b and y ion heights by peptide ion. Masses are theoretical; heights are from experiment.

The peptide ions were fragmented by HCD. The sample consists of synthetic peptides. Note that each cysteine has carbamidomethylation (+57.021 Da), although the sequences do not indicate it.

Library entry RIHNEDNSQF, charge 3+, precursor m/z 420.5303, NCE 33
166.086 79 y1
204.129 11 b3++
261.151 36 b4++
270.192 17 b2
325.672 38 b5++
383.186 100 b6++
407.251 63 b3
440.207 63 b7++
483.723 24 b8++
521.294 18 b4
650.337 13 b5
765.364 41 b6
879.407 13 b7

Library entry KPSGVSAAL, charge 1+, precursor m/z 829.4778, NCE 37
203.139 8 y2
226.155 51 b2
313.187 100 b3
370.208 12 b4
469.277 40 b5
556.309 15 b6
627.346 24 b7
698.383 23 b8
701.383 17 y8

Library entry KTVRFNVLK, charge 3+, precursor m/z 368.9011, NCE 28
147.113 37 y1
260.197 14 y2
359.265 2 y3
373.719 8 b6++
388.742 2 y6++
423.253 7 b7++
438.277 17 y7++
473.308 2 y4
479.795 6 b8++
488.801 100 y8++
620.377 2 y5
746.431 8 b6
776.478 2 y6
845.499 8 b7

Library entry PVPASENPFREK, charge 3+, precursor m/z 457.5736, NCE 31
147.113 8 y1
197.128 27 b2
276.155 2 y2
338.692 9 y5++
395.714 3 y6++
432.257 4 y3
503.751 11 y8++
539.270 12 y9++
548.283 3 b10++
587.796 100 y10++
637.330 3 y11++
676.378 25 y5
790.421 9 y6
919.463 3 y7
1006.495 14 y8
1077.532 7 y9

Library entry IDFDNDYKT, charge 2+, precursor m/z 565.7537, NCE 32
120.066 38 y1
229.118 79 b2
248.160 46 y2
411.224 32 y3
491.214 3 b4
526.251 13 y4
640.294 34 y5
720.284 5 b6
755.321 39 y6
902.389 92 y7
1017.416 100 y8

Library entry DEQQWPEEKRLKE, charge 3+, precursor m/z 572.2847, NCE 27
148.060 5 y1
245.077 39 b2
276.155 1 y2
337.221 4 y5++
373.135 15 b3
401.743 4 y6++
466.264 4 y7++
501.194 10 b4
514.790 100 y8++
545.341 2 y4
607.830 80 y9++
671.859 44 y10++
673.436 4 y5
687.273 5 b5
735.889 60 y11++
784.397 3 b12++
800.410 2 y12++
802.478 4 y6
931.521 2 y7
1028.573 14 y8
1214.653 2 y9

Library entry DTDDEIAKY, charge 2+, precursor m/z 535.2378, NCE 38
182.081 43 y1
217.082 70 b2
310.176 100 y2
332.109 22 b3
381.213 47 y3
447.136 11 b4
494.297 12 y4
576.178 9 b5
623.340 6 y5
738.367 9 y6
853.394 14 y7